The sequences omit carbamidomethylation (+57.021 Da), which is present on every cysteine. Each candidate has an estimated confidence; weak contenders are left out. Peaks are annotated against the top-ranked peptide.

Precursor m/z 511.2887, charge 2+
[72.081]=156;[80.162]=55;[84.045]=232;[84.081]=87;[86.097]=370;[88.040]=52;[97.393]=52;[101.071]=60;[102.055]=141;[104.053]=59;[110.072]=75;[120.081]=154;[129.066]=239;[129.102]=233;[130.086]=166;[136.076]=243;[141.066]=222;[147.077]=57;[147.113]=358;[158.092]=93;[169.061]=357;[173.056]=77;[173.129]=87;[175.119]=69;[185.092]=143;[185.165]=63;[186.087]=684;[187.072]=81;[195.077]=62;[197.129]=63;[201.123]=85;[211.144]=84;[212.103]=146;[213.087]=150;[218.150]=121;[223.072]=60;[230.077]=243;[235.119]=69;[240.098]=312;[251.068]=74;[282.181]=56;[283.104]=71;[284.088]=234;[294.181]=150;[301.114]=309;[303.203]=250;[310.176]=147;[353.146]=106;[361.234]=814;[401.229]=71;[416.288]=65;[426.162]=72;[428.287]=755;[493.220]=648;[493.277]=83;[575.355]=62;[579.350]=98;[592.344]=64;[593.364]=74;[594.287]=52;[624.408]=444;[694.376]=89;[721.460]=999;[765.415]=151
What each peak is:
72.081	V immonium
84.081	K-NH3 immonium
86.097	L/I immonium
88.040	D immonium
129.102	y1-H2O
130.086	y1-NH3
147.113	y1
158.092	a2
169.061	b2-NH3
185.092	internal-DP-CO
186.087	b2
197.129	internal-PV
201.123	y2-NH3
211.144	internal-PL
213.087	internal-DP
218.150	y2
230.077	internal-ND
282.181	internal-PLA
283.104	b3-H2O
284.088	b3-NH3
294.181	internal-PPV
301.114	b3
361.234	y7++
428.287	y4
575.355	internal-PPVPLA
594.287	b6
624.408	y6
721.460	y7
Peptide call: ANDPPVPLAK
Confidence: 99%
Elemental formula: C46H76N12O14 | Theoretical neutral mass: 1020.5604 Da | Precursor error: +2.4 ppm | Explained intensity: 62% | Source protein: Protein disulfide-isomerase (PLOB_00018854, A0ABN8NJQ1) | Species: Porites lobata

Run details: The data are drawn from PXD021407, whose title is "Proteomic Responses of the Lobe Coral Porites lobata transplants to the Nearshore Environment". The biological source of the sample is Porites lobata. The sample: material: coral fragment; extract: host S9 post-mitochondrial protein fraction, tryptic digest. Cleaved with trypsin. Which instrument and fragmentation? Q Exactive and HCD.